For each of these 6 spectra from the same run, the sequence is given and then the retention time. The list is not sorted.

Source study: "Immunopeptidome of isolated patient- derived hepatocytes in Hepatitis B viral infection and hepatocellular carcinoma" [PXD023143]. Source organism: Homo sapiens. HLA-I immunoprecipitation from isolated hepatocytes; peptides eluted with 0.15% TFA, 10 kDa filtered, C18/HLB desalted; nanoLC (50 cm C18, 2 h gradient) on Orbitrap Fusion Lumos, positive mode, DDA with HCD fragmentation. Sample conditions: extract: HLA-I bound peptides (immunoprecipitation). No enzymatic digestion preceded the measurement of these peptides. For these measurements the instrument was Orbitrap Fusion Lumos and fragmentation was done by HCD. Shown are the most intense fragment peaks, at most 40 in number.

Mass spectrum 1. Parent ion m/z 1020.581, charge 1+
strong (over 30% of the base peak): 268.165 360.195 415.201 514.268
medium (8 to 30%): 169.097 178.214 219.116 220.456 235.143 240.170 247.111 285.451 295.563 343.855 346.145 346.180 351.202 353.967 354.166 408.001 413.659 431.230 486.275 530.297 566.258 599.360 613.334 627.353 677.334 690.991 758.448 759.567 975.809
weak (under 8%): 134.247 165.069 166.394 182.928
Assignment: VYPAVM[Oxidation]VLL
Match confidence: confident
Identified fragments:
235.143,a2+
360.195,b3+
431.230,b4+
530.297,b5+
613.334,b6-CH4SO+
677.334,b6+
758.448,y7+
Elution time: 87.9 minutes

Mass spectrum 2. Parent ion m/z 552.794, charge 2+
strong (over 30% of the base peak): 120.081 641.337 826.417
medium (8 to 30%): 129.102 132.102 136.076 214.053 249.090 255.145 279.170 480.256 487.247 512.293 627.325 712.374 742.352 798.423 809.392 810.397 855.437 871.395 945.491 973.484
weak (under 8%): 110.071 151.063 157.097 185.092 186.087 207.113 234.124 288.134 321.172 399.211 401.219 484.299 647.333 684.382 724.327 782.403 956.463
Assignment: RQNIEANFI
Match confidence: confident
Identified fragments:
120.081,immonium F
132.102,y1+
186.087,internal AN
279.170,y2+
321.172,b5++
399.211,b3+
484.299,a4+
487.247,b8++
512.293,b4+
641.337,b5+
684.382,a6+
712.374,b6+
798.423,a7+
809.392,b7-NH3+
826.417,b7+
945.491,a8+
956.463,b8-NH3+
973.484,b8+
Probably mixed in: TM[Oxidation]LDFPQHV, 2+, precursor 552.26. Ions: b2+ 249.090, y2+ 255.145, y4+ 480.256, y5+ 627.325, y6+ 742.352, y7+ 855.437
Elution time: 58.3 minutes

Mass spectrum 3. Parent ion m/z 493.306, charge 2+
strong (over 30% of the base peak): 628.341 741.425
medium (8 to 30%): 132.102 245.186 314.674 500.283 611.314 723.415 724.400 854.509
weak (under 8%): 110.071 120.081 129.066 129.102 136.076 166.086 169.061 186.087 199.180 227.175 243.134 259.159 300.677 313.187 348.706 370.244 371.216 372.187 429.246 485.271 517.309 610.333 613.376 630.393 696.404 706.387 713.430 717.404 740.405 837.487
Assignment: KQTAAQLIL
Match confidence: confident
Identified fragments:
132.102,y1+
227.175,y2-H2O+
245.186,y2+
313.187,internal AQL
314.674,b6++
371.216,b7++
372.187,internal QTAA
429.246,b4+
500.283,b5+
610.333,b6-H2O+
611.314,b6-NH3+
628.341,b6+
713.430,a7+
723.415,b7-H2O+
724.400,b7-NH3+
741.425,b7+
837.487,b8-NH3+
854.509,b8+
Elution time: 59.5 minutes

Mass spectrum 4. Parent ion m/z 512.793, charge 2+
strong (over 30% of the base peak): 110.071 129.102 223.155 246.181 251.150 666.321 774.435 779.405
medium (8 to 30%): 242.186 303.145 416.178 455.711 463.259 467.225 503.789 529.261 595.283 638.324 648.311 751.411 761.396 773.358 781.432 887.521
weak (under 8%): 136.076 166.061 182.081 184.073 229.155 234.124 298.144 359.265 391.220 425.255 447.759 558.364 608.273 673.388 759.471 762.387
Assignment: HLTDQALKV
Match confidence: confident
Identified fragments:
110.071,immonium H
223.155,a2+
229.155,y2-NH3+
242.186,internal LK
246.181,y2+
251.150,b2+
298.144,b5++
359.265,y3+
416.178,internal TDQA
467.225,b4+
503.789,precursor-H2O++
558.364,y5+
595.283,b5+
638.324,a6+
648.311,b6-H2O+
666.321,b6+
673.388,y6+
751.411,a7+
761.396,b7-H2O+
774.435,y7+
779.405,b7+
887.521,y8+
Elution time: 42.1 minutes

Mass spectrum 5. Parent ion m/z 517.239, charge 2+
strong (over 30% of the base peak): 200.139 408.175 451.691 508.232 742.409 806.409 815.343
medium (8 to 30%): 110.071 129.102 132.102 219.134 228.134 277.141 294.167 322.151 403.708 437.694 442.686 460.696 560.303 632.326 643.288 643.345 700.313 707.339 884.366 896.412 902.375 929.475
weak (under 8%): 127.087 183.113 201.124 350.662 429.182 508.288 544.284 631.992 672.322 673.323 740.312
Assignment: HRYGEGDSL
Match confidence: confident
Identified fragments:
110.071,immonium H
132.102,y1+
201.124,y2-H2O+
219.134,y2+
277.141,b2-NH3+
294.167,b2+
322.151,b5++
350.662,b6++
408.175,b7++
442.686,b8-H2O++
451.691,b8++
508.232,precursor-H2O++
643.288,b5+
672.322,a6+
700.313,b6+
740.312,y7+
815.343,b7+
884.366,b8-H2O+
896.412,y8+
902.375,b8+
Elution time: 29.3 minutes

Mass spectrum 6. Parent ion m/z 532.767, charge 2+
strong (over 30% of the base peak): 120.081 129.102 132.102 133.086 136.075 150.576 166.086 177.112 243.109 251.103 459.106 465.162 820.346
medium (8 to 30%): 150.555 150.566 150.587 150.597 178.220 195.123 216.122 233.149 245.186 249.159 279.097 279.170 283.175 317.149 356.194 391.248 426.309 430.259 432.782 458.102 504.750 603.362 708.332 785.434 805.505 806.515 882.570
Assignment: DYGEINQLL
Match confidence: confident
Identified fragments:
132.102,y1+
136.075,immonium Y
245.186,y2+
251.103,a2+
279.097,b2+
356.194,internal INQ
465.162,b4+
820.346,b7+
Elution time: 80.0 minutes